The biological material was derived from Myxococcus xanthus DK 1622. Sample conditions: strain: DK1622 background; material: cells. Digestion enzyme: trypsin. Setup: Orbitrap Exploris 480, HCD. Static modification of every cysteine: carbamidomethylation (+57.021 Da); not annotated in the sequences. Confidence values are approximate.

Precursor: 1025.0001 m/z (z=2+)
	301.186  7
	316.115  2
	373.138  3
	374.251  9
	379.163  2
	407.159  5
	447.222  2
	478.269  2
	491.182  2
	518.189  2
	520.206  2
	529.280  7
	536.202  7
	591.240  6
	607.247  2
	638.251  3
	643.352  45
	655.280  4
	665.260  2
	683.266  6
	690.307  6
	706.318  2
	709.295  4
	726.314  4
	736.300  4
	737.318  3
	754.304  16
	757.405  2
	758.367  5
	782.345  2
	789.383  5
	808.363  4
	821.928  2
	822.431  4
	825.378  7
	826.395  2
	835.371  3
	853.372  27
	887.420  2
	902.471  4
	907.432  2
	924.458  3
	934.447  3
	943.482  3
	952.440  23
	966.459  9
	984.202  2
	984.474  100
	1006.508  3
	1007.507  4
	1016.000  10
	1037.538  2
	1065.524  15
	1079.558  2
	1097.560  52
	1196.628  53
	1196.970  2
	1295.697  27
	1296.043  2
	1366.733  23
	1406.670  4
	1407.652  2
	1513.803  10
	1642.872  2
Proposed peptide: YGGEEFAVVLPEDGPDKAR
Certainty: almost certain
Mods: none
Formula: C91H137N23O31
Calculated monoisotopic mass: 2047.9851 Da
Explained intensity: 82%
Bonds covered: 10 of 18
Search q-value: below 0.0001
Species: Myxococcus xanthus
Stretches of unproven order: Y1-E4, E12-D13, G14-D16, K17-R19
Assignments: 316.12: internal GEE; 373.14: internal GGEE; 374.25: y3; 379.16: a4; 407.16: b4; 447.22: internal EFAV; 518.19: b5-H2O; 536.20: b5; 643.35: y6; 665.26: b6-H2O; 683.27: b6; 726.31: a7; 736.30: b7-H2O; 754.30: b7; 757.41: y14(2+); 821.93: y15(2+); 822.43: y15(2+)+i; 825.38: a8; 835.37: b8-H2O; 853.37: b8; 887.42: y8; 952.44: b9; 966.46: y9-H2O; 984.47: y9; 1016.00: parent-H2O(2+); 1037.54: a10; 1065.52: b10; 1079.56: y10-H2O; 1097.56: y10; 1196.63: y11; 1295.70: y12; 1366.73: y13; 1513.80: y14